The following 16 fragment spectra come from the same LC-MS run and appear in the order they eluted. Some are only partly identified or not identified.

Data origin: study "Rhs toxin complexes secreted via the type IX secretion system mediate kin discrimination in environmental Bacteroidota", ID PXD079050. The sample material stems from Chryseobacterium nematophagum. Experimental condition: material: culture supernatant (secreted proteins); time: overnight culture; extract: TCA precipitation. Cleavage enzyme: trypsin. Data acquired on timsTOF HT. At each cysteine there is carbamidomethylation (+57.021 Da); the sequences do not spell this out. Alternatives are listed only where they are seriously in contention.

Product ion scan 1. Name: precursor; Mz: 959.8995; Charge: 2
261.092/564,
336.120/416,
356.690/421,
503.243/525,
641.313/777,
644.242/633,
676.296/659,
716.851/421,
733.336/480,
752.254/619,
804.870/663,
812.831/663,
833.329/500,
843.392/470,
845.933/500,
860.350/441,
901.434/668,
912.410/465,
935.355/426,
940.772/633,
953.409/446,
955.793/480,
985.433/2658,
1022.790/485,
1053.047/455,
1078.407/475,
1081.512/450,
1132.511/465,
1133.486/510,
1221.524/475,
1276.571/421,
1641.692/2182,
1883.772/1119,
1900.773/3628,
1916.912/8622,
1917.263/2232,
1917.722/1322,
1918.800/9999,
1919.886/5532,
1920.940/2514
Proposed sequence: YNSYN[Deamidated]GSFGSSNSSSGFR
Chance of being right: 85%
Measured neutral mass: 1917.784 Da
Fragment annotation:
precursor: 1918.800
y10: 985.433
y16: 1641.692
y16-NH3++: 812.831
b2-NH3: 261.092
b10: 1078.407
y11: 1132.511
y13: 1276.571

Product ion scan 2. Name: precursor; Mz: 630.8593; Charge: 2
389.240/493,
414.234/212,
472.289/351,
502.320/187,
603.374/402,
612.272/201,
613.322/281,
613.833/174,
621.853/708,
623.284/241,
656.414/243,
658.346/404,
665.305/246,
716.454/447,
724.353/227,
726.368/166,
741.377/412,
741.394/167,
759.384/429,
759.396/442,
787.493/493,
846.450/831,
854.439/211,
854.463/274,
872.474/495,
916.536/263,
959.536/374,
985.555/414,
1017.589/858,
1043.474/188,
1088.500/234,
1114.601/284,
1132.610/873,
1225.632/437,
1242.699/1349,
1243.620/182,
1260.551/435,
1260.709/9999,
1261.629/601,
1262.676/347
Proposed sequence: KN[Deamidated]TEALTIIEK
Chance of being right: 99%
Measured neutral mass: 1259.704 Da
Fragment annotation:
precursor: 1260.709
y10: 1132.610
y9: 1017.589
precursor-H2O++: 621.853
b8: 872.474
y3: 389.240
y7: 787.493
y6: 716.454
b7: 759.384
b9: 985.555
b7-H2O: 741.377
b6: 658.346
y5: 603.374
b10: 1114.601
b8-H2O: 854.463
y8: 916.536
y4: 502.320

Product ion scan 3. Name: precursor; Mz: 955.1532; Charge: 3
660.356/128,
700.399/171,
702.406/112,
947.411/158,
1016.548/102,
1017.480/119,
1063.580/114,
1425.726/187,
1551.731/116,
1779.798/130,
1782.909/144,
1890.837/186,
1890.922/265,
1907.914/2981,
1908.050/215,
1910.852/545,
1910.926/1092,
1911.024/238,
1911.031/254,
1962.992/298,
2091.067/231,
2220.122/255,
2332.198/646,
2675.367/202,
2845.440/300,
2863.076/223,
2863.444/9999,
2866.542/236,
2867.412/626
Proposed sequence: TSDNILEKPANIETSSFNNKVEGVQ[Deamidated]K
Chance of being right: 75%
Measured neutral mass: 2862.438 Da
Fragment annotation:
precursor: 2863.444
y18: 1962.992
y20: 2220.122
y19: 2091.067
y24: 2675.367
b13: 1425.726
y6: 660.356
y9: 1016.548

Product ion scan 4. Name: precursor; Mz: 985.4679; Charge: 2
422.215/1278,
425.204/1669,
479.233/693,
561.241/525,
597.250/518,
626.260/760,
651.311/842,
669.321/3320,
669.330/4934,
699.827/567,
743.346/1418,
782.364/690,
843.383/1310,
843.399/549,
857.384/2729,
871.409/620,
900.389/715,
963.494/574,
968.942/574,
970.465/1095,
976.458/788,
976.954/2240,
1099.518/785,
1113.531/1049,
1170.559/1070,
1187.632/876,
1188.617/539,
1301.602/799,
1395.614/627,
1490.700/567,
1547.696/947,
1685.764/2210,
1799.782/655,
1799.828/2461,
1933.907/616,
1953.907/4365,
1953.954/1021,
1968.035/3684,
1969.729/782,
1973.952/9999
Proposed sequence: AVNHGTYQQ[Deamidated]IGMPFYDK
Chance of being right: 99%
Measured neutral mass: 1968.921 Da
Fragment annotation:
y5: 669.321
y7: 857.384
y15: 1799.828
precursor-NH3++: 976.954
y14: 1685.764
y3: 425.204
b7: 743.346
y14++: 843.383
b4: 422.215
y8: 970.465
b11: 1170.559
b10: 1113.531
b12++: 651.311
b12: 1301.602
precursor-H2O++: 976.458
y9: 1099.518
y15++: 900.389
b5: 479.233
y6-H2O: 782.364
b8: 871.409
b13++: 699.827

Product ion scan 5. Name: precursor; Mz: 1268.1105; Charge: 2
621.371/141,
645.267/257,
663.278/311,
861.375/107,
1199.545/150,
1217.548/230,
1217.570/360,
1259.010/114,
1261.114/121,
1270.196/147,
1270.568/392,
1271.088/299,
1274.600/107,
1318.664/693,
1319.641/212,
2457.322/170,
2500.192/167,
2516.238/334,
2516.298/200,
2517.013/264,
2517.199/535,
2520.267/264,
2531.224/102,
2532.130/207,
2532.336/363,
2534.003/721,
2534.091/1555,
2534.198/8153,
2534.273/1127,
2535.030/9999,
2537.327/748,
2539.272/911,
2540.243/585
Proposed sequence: TCSVNTPTGN[Deamidated]AIPTANAGADYTIPK
Chance of being right: 55%
Measured neutral mass: 2534.206 Da
Fragment annotation:
y13: 1318.664
y24++: 1217.570
b6: 663.278
b6-H2O: 645.267
b12: 1217.548
b12-H2O: 1199.545
y5: 621.371
b8: 861.375

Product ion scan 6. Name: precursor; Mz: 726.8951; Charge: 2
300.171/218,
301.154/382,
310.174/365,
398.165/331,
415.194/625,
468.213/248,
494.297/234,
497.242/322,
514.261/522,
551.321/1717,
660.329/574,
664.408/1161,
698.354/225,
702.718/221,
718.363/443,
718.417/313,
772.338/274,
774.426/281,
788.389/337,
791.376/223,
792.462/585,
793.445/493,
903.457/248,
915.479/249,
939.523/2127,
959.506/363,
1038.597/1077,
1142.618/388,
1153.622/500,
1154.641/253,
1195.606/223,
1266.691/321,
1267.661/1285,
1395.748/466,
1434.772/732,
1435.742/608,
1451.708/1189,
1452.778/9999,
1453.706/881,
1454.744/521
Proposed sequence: GKNN[Deamidated]VFQIGLAYK
Chance of being right: 90%
Not ruled out: GKN[Deamidated]NVFQIGLAYK (confidence 5%)
The fragments leave the site open.
Measured neutral mass: 1451.776 Da
Fragment annotation for the leading candidate:
precursor: 1452.778
y8: 939.523
y5: 551.321
y11: 1267.661
y6: 664.408
y9: 1038.597
b4: 415.194
y7: 792.462
b5: 514.261
y10: 1153.622
y12: 1395.748
y2: 310.174
b9: 959.506
b4-NH3: 398.165
b5-NH3: 497.242
y4: 494.297
b3: 300.171

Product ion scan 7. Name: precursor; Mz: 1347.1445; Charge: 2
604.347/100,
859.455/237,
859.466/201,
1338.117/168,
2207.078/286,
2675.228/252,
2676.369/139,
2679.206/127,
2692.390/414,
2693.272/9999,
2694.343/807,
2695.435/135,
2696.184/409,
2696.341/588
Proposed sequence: GDANQPNGYIATSTQDTVPSANPFVK selected as M+1
Chance of being right: 20%
Not ruled out: GDANQ[Deamidated]PNGYIATSTQDTVPSANPFVK (confidence 15%); GDAN[Deamidated]QPNGYIATSTQDTVPSANPFVK (confidence 10%); GDANQPN[Deamidated]GYIATSTQDTVPSANPFVK (confidence 10%)
Measured neutral mass: 2692.274 Da (M+1 peak)
Fragment annotation for the leading candidate:
y21: 2207.078
y8: 859.466
precursor-NH3++: 1338.117
y5: 604.347

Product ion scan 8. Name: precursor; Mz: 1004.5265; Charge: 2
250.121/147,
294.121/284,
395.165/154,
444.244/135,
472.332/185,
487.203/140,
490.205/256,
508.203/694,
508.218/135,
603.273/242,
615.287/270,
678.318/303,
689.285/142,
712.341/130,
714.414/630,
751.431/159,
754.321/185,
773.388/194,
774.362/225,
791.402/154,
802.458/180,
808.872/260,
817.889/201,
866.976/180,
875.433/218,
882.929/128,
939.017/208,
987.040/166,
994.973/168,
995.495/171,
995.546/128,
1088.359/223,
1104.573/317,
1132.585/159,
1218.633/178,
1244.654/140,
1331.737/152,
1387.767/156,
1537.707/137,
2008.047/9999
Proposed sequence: NYETIGILENFGGQ[Deamidated]KPVK
Chance of being right: 65%
Measured neutral mass: 2007.038 Da
Fragment annotation:
precursor: 2008.047
b4: 508.203
y7: 714.414
y10: 1104.573
b6: 678.318
b5-H2O: 603.273
b7-NH3: 774.362
b7-H2O: 773.388
y13: 1387.767
b7: 791.402
a2: 250.121
b14: 1537.707

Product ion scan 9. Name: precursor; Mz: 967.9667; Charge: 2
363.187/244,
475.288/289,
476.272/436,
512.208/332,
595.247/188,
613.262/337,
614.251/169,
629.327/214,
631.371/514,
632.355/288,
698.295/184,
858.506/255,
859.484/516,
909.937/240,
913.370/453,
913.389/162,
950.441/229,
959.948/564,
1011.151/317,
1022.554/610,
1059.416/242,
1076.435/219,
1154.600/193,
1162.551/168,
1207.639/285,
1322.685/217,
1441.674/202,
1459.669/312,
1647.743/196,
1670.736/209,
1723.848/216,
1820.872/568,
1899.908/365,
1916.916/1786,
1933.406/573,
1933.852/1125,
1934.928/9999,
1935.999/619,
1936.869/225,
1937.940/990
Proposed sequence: NPNDATNWYNLGVLQ[Deamidated]SK
Chance of being right: 95%
Measured neutral mass: 1933.919 Da
Fragment annotation:
precursor: 1934.928
y9: 1022.554
y16: 1820.872
y8: 859.484
y4: 476.272
b6: 613.262
b5: 512.208
b13: 1459.669
y6: 632.355
y3: 363.187
b9-NH3: 1059.416
b9: 1076.435
y11: 1322.685
y15: 1723.848
b13-H2O: 1441.674
b6-H2O: 595.247
b8: 913.389

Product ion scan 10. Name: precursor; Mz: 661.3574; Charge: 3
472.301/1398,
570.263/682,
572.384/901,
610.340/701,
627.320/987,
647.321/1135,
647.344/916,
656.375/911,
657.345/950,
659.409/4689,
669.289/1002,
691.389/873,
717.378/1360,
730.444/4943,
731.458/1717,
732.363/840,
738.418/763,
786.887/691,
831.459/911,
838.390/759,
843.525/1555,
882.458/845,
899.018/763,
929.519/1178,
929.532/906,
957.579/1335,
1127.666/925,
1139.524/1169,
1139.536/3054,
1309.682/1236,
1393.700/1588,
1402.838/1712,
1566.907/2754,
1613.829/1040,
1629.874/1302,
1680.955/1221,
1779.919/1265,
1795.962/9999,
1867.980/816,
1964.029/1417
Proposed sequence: SVDN[Deamidated]YKFGLNLASVGLGVK
Chance of being right: 85%
Measured neutral mass: 1981.050 Da
Fragment annotation:
y17: 1795.962
y8: 730.444
y7: 659.409
b10: 1139.536
y14: 1402.838
y9: 843.525
y10: 957.579
y16: 1680.955
y12: 1127.666
y6: 572.384
b10++: 570.263

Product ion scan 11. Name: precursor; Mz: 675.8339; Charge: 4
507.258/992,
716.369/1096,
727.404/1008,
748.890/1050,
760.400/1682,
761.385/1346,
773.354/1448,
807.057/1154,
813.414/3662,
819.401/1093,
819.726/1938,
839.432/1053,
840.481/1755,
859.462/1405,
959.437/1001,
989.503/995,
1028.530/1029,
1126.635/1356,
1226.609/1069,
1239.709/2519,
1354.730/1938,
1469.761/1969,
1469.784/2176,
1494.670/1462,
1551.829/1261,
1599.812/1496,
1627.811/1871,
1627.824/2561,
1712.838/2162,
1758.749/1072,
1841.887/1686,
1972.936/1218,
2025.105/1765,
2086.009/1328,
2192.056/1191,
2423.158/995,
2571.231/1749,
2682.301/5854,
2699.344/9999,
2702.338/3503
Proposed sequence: KEDIQLLVEHFSGMIADEHGTAMK selected as M+1
Chance of being right: 90%
Measured neutral mass: 2699.306 Da (M+1 peak)
Fragment annotation:
b14: 1627.811
b7: 840.481
y23: 2571.231
a14: 1599.812
y14: 1494.670
y7: 773.354
y19: 2086.009
y18: 1972.936
b13++: 748.890
b6: 727.404
y9: 959.437
y5: 507.258

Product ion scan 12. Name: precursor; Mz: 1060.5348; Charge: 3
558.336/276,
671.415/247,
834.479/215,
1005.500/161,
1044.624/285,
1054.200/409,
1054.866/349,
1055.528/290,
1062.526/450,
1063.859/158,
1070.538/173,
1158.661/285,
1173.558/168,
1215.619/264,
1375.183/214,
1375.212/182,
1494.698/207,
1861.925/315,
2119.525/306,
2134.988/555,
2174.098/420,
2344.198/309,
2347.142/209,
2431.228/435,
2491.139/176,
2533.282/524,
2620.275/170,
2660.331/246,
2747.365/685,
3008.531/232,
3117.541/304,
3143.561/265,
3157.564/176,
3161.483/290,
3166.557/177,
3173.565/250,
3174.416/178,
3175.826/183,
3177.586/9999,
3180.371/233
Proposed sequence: GNFLSQTSGIEAIKEN[Deamidated]DSENPIYLVNLGR
Chance of being right: 60%
Not ruled out: GNFLSQTSGIEAIKENDSENPIYLVNLGR selected as M+1 (confidence 20%)
A deamidated peptide is hard to tell from a heavier isotope of the unmodified one.
Measured neutral mass: 3178.583 Da
Fragment annotation for the leading candidate:
y23: 2533.282
precursor-NH3+++: 1054.866
y16: 1861.925
y10: 1158.661
y9: 1044.624
y5: 558.336
y6: 671.415
y27: 3008.531
y7: 834.479
b23-H2O: 2491.139
b22++: 1173.558
b10: 1005.500

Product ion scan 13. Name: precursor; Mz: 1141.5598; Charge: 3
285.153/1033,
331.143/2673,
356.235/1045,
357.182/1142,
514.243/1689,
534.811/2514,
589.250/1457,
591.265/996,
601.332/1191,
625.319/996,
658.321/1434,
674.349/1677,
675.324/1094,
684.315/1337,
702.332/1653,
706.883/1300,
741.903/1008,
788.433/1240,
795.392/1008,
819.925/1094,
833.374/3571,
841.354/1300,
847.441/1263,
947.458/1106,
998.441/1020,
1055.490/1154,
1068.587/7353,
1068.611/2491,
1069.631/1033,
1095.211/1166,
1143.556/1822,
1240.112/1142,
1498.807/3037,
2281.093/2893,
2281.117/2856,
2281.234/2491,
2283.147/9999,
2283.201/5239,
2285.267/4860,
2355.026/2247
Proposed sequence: MIPCSLMLEGEYGQSDICLGVPAIIGANGVEK selected as M+1
Chance of being right: 30%
Not ruled out: MIPCSLMLEGEYGQ[Deamidated]SDICLGVPAIIGANGVEK (confidence 5%)
Measured neutral mass: 3421.658 Da (M+1 peak)
Fragment annotation for the leading candidate:
b7: 833.374
y11++: 534.811
y11: 1068.611
y7: 674.349
b6: 702.332
b5: 589.250

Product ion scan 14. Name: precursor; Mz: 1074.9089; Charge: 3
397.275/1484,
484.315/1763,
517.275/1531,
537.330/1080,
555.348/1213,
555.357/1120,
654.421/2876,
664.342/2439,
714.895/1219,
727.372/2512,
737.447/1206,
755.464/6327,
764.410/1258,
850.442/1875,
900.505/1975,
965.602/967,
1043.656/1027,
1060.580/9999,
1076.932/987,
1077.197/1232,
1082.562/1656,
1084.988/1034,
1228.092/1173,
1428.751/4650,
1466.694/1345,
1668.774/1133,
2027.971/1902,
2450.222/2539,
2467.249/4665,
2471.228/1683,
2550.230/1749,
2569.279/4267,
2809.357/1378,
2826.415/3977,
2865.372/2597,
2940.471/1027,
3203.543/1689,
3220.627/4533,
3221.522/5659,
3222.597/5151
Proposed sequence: AVLISAVTPIMVQNENNPN[Deamidated]GVPISVFNDIR
Chance of being right: 85%
Measured neutral mass: 3221.705 Da
Fragment annotation:
y9: 1060.580
b8: 755.464
y13: 1428.751
y23: 2569.279
y26: 2826.415
b7: 654.421
y22-H2O: 2450.222
y5: 664.342
y18: 2027.971
y7: 850.442
b5: 484.315
y4: 517.275
b4: 397.275
y26-NH3: 2809.357
b6: 555.348
b8-H2O: 737.447
b10: 965.602

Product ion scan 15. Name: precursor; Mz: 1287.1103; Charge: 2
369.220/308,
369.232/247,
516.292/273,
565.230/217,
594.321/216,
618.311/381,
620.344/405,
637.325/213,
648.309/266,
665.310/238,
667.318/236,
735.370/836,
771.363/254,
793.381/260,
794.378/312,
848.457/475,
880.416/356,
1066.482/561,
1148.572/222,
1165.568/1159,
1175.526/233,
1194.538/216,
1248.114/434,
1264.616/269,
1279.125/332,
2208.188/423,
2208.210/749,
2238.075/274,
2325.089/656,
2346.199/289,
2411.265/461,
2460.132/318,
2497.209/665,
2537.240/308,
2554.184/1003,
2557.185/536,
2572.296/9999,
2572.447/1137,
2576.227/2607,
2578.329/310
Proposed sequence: FTSSEIQSWQN[Deamidated]VGEMIDCIVTK
Chance of being right: 55%
Not ruled out: FTSSEIQSWQNVGEMIDCIVTK selected as M+1 (confidence 35%); FTSSEIQSWQ[Deamidated]NVGEMIDCIVTK (confidence 5%)
Measured neutral mass: 2572.206 Da
Fragment annotation for the leading candidate:
y10: 1165.568
y6: 735.370
y20: 2325.089
b9: 1066.482
y7: 848.457
y5: 620.344
b8: 880.416
y19: 2238.075
y11: 1264.616
b7: 793.381
b6: 665.310
b10: 1194.538
a6: 637.325

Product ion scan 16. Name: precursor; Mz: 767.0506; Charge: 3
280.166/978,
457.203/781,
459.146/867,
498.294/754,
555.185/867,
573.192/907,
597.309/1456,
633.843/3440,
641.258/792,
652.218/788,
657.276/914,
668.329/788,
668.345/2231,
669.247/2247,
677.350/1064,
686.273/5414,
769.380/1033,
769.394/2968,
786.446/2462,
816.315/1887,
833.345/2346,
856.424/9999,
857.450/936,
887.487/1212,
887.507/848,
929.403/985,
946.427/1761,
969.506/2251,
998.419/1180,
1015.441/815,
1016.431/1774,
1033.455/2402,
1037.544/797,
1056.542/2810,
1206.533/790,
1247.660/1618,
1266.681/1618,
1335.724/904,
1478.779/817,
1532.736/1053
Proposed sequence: NN[Deamidated]NDNIFLSPLSISTAFAMTK
Chance of being right: 55%
Not ruled out: NNN[Deamidated]DNIFLSPLSISTAFAMTK (confidence 30%); N[Deamidated]NNDNIFLSPLSISTAFAMTK (confidence 10%)
The fragments leave the site open.
Measured neutral mass: 2298.130 Da
Fragment annotation for the leading candidate:
y8: 856.424
b6: 686.273
y12++: 633.843
y7: 769.394
y10: 1056.542
b9: 1033.455
b7: 833.345
y9: 969.506
b6-NH3: 669.247
y6: 668.345
b7-NH3: 816.315
b9-NH3: 1016.431
b8: 946.427
y12: 1266.681
y5: 597.309
y13++: 677.350
b8-NH3: 929.403
b5: 573.192
b4: 459.146
b5-H2O: 555.185
b9-H2O: 1015.441
internal NDNI: 457.203
internal PLSIS: 498.294